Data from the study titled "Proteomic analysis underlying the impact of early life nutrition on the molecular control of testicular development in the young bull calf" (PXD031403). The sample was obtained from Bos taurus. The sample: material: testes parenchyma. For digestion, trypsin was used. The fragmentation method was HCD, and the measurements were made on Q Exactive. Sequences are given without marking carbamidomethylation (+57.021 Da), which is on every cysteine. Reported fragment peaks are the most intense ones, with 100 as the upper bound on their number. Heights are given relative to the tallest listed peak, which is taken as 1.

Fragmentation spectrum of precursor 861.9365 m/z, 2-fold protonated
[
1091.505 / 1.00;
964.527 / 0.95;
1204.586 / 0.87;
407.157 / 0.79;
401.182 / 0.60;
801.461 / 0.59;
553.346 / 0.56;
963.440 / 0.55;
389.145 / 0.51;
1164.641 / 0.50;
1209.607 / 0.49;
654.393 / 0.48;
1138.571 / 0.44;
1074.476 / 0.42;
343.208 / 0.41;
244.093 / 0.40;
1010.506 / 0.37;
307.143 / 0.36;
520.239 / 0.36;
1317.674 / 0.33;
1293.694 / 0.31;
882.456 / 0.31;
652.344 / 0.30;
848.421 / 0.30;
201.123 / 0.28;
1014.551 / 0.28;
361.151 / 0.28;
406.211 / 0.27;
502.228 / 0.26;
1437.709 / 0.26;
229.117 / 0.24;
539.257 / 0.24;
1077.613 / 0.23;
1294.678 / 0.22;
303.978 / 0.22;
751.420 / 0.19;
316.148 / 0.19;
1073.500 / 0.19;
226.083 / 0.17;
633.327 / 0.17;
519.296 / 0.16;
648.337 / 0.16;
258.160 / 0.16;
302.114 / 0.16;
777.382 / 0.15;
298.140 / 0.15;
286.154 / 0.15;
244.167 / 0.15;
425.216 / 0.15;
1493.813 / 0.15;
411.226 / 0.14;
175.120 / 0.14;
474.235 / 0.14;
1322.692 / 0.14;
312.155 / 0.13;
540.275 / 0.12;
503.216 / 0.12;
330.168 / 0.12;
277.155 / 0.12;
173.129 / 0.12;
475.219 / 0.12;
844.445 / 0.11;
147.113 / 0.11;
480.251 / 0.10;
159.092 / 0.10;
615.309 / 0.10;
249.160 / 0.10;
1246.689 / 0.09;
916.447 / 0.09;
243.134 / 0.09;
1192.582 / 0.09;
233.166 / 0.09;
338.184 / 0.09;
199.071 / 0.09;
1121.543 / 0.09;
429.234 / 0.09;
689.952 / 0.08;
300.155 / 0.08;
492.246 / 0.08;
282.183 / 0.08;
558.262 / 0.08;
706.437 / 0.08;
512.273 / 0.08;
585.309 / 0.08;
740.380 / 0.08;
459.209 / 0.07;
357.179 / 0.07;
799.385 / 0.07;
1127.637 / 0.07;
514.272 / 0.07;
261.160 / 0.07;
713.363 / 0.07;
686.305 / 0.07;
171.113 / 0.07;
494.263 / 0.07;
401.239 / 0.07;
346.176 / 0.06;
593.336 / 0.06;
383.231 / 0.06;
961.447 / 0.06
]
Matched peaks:
175.120	y1 +R
338.184	y2 +Y
425.216	y3 +S
539.257	y4 +N
652.344	y5 +L
751.420	y6 +V
882.456	y7 +M
1010.506	y8 +Q
1138.571	y9 +Q
1209.607	y10 +A
1322.692	y11 +L
1437.709	y12 +D
286.154	b2 +VW
401.182	b3 +D
514.272	b4 +L
585.309	b5 +A
713.363	b6 +Q
1121.543	y9-NH3
1192.582	y10-NH3
258.160	a2
300.155	int DLA
159.092	immonium W
Candidate: VWDLAQQMVLNSYR
ID confidence: 99%
Not ruled out: none
PTMs: none | Monoisotopic mass: 1721.8559 Da | Error: +1.5 ppm | Protein match: Methylosome protein WDR77 (WDR77, Q5E9I7) | Protein positions: 151-164 | Organism: Bos taurus | Measured neutral mass: 1721.858 Da | Residues the ladder does not order: V1-W2
Likely co-fragmented peptide: ENYLIQDAEEIVCK (2+, m/z 862.41): y1 147.113, b2 244.093, y2 307.143, y3 406.211, b3 407.157, y4 519.296, b4 520.239, b5 633.327, y5 648.337, y6 777.382, y7 848.421, y9 1091.505, y10 1204.586, y11 1317.674